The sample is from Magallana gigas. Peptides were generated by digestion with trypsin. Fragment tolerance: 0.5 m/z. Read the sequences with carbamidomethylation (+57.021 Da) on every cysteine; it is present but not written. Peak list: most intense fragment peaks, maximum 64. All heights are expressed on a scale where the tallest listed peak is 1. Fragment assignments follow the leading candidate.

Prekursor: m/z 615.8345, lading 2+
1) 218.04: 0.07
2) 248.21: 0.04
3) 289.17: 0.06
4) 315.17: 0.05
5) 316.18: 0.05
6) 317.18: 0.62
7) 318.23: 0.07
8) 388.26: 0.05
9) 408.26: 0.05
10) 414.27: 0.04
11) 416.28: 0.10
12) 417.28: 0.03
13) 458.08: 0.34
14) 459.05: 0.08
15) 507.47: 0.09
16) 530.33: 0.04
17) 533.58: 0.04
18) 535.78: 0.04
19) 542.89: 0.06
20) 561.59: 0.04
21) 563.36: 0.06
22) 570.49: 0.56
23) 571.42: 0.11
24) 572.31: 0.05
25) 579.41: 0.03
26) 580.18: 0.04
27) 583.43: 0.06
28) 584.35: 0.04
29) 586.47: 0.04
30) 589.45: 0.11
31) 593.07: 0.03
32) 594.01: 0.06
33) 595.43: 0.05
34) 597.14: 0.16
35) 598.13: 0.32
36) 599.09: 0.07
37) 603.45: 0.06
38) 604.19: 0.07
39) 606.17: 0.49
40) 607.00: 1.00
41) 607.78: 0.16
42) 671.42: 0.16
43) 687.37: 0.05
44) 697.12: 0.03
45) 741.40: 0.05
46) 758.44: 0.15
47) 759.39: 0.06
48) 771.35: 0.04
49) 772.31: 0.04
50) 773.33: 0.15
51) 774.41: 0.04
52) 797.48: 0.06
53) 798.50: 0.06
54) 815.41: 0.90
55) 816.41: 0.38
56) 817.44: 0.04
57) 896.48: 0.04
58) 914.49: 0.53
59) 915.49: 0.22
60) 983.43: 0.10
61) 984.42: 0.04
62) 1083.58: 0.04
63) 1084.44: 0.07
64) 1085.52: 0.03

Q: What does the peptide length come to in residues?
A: 12 residues.

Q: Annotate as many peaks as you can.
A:
607.00: p-H2O^2+
815.41: y8
317.18: b3
914.49: y9
816.41: y8 iso1
458.08: y9^2+ or y4
915.49: y9 iso1
671.42: y6
758.44: y7
773.33: b8
416.28: b4
983.43: b10
507.47: y10^2+
218.04: b2
1084.44: b11
798.50: y8-NH3
797.48: y8-H2O
289.17: a3
759.39: y7 iso1
408.26: y8^2+
388.26: a4
741.40: y7-NH3
535.78: y11^2+
774.41: b8 iso1
248.21: y2
984.42: b10 iso1
896.48: y9-H2O
1085.52: b11 iso1
417.28: b4 iso1

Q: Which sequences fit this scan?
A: CGVVGSGRPITK - 99%

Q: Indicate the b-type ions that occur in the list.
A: b2, b3, b4, b8, b10 and b11.

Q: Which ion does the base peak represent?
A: For m/z 607.00, the assignment is p-H2O^2+: the whole peptide after loss of water.

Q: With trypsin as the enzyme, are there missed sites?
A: The peptide contains none.